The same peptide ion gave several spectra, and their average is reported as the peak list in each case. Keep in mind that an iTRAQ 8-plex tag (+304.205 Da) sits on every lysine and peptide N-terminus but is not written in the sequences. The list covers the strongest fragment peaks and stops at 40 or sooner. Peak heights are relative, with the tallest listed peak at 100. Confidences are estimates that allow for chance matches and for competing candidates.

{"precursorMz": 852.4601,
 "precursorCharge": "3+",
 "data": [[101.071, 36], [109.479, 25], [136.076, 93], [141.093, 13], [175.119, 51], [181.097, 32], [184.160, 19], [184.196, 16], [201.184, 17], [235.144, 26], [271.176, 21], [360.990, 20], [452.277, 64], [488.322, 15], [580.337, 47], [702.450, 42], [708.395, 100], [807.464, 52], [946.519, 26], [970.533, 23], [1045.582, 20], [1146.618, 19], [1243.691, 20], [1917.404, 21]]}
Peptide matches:
#1 FQQVYVDQPTVEDTISILR, 0.99
Modified residues: only the fixed ones; Matched intensity: 77%; Taxon: Arabidopsis thaliana; Stretches of unproven order: V6-Q8, E12-D13, T14-I15, S16-L18
Fragment assignments: 708.40 = b3+; 136.08 = Imm-Y; 452.28 = b1+; 807.46 = b4+; 175.12 = y1+; 580.34 = b2+; 702.45 = y6+; 101.07 = Imm-Q; 946.52 = y8+; 970.53 = b5+; 271.18 = y2-NH3+; 1045.58 = y9+; 1243.69 = y11+; 1146.62 = y10+; 488.32 = y4+

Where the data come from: Organism(s): Arabidopsis thaliana. Fragmentation was done with HCD.